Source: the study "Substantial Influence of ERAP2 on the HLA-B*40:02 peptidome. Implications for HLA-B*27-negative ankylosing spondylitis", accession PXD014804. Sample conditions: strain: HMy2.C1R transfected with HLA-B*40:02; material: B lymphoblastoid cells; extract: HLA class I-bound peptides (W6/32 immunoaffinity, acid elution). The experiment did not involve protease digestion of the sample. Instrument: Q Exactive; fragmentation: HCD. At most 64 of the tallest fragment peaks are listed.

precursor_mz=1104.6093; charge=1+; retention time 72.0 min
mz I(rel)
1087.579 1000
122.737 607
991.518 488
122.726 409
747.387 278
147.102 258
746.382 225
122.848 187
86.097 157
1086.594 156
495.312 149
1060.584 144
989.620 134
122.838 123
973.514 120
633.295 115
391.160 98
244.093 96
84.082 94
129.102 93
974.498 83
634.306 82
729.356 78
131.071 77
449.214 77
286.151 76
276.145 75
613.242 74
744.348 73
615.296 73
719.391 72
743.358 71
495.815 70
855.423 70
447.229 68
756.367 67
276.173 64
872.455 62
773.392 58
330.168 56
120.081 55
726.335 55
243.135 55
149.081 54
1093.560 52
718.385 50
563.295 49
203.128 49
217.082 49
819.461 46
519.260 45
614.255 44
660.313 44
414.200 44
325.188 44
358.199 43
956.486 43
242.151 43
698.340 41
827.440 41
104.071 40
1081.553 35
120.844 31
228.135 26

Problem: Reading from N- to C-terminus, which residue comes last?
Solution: That is leucine or isoleucine (L/I).

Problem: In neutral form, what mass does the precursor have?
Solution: Evaluating 1 × (m/z − 1.00728) gives 1103.602 Da.

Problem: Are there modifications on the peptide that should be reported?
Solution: Nope.

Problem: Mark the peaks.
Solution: y7 819.461 | b2 +RE 286.151 | b3 +Y 449.214 | b5 +PN 660.313 | b6 +L 773.392 | b7 +V 872.455 | b8 +T 973.514 | b6-NH3 756.367 | b7-NH3 855.423 | b8-NH3 956.486 | prec-H2O 1086.594 | prec-NH3 1087.579 | internal PNL 325.188 | immonium L/I 86.097

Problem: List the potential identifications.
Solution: REYPNLVTI
Certainty: 99%

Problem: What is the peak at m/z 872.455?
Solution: For m/z 872.455, the assignment is b7: the first 7 residues (REYPNLV), charge 1+.